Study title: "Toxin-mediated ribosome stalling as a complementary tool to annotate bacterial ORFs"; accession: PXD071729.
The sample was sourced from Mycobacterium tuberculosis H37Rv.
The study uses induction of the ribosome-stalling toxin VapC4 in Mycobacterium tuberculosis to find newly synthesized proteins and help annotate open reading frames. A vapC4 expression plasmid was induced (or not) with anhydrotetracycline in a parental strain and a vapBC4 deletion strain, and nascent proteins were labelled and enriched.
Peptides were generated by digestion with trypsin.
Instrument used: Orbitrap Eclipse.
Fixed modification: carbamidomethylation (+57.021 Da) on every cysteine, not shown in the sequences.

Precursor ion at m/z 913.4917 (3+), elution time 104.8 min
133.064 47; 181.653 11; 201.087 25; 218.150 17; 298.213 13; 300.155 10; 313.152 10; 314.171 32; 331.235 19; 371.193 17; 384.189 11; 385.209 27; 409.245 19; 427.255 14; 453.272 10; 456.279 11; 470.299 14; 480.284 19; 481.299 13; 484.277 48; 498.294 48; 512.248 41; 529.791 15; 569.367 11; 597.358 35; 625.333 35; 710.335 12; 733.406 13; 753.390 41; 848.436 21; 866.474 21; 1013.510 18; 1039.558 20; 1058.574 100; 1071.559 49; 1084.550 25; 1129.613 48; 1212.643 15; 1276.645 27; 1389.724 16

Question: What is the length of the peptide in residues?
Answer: Residues: 27.

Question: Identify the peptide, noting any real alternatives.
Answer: {"EALLAVPGSAAQIQLM(ox)APLDESSVIAK": "secure"}

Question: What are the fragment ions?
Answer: y2 (218.150), y3 (331.235), y7 (733.406), y8 (848.436), y10 (1058.574), y10(2+) (529.791), y11 (1129.613), y12 (1276.645), y13 (1389.724), y21(2+) (1071.559), b2 (201.087), b3 (314.171), b4 (427.255), b5 (498.294), b6 (597.358), y12-64 (1212.643), y21-64(2+) (1039.558), b4-18 (409.245), b5-18 (480.284), a5 (470.299), a6 (569.367), internal-ALL (298.213), internal-PGSA (313.152), internal-PGSAA (384.189), internal-PGSAAQ (512.248)